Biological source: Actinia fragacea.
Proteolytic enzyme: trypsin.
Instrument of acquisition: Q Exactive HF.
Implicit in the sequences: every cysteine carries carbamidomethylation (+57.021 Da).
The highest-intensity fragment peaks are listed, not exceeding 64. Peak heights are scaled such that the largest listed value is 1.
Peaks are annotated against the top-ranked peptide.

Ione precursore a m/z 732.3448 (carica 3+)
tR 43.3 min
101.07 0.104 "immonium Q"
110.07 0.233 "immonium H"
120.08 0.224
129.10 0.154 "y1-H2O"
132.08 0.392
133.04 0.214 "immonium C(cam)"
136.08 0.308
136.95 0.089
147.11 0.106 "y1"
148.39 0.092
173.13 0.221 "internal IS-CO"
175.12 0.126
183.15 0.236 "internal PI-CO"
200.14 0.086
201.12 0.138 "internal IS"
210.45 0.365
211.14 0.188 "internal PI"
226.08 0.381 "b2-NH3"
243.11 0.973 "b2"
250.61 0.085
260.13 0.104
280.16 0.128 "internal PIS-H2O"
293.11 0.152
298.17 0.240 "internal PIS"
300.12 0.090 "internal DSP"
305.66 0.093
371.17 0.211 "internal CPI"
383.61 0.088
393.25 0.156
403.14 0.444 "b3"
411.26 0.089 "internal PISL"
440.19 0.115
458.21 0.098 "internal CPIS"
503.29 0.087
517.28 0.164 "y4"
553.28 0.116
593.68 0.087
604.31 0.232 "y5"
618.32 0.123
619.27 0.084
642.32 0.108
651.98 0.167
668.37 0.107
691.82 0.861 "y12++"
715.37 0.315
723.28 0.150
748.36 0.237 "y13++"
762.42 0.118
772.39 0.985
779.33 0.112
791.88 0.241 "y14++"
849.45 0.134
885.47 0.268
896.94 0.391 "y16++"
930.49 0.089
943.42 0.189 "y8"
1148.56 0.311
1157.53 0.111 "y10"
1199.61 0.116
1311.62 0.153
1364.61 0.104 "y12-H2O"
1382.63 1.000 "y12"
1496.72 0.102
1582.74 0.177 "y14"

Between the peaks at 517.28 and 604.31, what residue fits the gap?
The two peaks differ by 87.03; this matches serine (S), residue mass 87.03.

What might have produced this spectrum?
- NQCPISLPQDVSHDSPCLK (very strong, 99%)